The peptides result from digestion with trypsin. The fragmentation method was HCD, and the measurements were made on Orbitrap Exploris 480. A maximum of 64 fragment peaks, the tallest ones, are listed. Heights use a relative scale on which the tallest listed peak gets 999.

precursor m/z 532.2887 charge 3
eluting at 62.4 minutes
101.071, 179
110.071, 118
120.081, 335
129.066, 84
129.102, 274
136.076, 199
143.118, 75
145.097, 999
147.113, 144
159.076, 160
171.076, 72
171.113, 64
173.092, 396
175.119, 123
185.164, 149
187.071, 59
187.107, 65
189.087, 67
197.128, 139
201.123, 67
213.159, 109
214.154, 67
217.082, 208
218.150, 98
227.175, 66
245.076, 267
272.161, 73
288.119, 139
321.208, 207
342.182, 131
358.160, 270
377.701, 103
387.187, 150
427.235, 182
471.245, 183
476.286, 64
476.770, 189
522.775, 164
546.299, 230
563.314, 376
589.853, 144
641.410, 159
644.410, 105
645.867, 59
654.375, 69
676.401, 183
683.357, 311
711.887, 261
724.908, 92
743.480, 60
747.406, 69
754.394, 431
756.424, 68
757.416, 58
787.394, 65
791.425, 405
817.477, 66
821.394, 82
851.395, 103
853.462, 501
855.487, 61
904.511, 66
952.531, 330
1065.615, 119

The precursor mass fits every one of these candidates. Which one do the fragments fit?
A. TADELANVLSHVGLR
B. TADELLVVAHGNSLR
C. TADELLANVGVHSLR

TADELLVVAHGNSLR, listed as B. Matched b and y ions stand at 8 for A, 17 for B and 10 for C.

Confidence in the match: 99%
Peak identities: 145.097 is a2, 853.462 is y8, 754.394 is y7, 173.092 is b2, 952.531 is y9, 683.357 is y6, 358.160 is int DEL, 245.076 is int DE, 711.887 is y13++, 546.299 is y5, 217.082 is int DE-CO, 476.770 is y9++, 471.245 is int DELL, 427.235 is y8++, 159.076 is int AD-CO, 185.164 is int LV-CO, 589.853 is y11++, 288.119 is b3, 342.182 is y6++, 175.119 is y1, 1065.615 is y10, 110.071 is imm. H, 213.159 is int LV, 377.701 is y7++, 143.118 is int VA-CO, 654.375 is y12++, 747.406 is y14++, 201.123 is int SL, 227.175 is int LL, 171.113 is int VA, 645.867 is y12-NH3++, 187.071 is int AD